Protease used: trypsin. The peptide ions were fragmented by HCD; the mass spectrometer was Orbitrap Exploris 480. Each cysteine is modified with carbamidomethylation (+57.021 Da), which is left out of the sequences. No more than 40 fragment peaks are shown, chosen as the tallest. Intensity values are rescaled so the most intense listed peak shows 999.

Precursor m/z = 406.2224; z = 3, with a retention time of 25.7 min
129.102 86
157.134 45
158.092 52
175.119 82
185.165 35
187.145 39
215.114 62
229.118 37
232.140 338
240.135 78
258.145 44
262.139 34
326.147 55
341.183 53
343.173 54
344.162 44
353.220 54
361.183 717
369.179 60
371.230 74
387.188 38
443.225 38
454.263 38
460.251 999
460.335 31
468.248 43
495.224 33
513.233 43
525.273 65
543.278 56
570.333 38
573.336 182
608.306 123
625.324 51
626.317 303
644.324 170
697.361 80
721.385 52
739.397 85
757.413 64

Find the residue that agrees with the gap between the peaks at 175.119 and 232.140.
The peaks are 57.021 apart, matching glycine (G) with residue mass 57.021.

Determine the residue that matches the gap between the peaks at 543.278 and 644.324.
They sit 101.046 apart, and that matches threonine (T) (residue mass 101.048).

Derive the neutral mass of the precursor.
In daltons, 1215.645, from (m/z − 1.00728) × 3.

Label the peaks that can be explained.
- y1+, 175.119
- y2+, 232.140
- y3+, 361.183
- y4+, 460.251
- y5+, 573.336
- b2+, 258.145
- b3+, 371.230
- b5+, 543.278
- b6+, 644.324
- b7+, 757.413
- y1-NH3+, 158.092
- y2-NH3+, 215.114
- y3-H2O+, 343.173
- y4-NH3+, 443.225
- b2-H2O+, 240.135
- b3-H2O+, 353.220
- b4-H2O+, 468.248
- b6-H2O+, 626.317
- b7-H2O+, 739.397
- internal-LN[Deamidated], 229.118
- internal-LN[Deamidated]GT, 387.188

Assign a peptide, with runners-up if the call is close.
EKLN[Deamidated]GTIVEGR
Match probability: 98%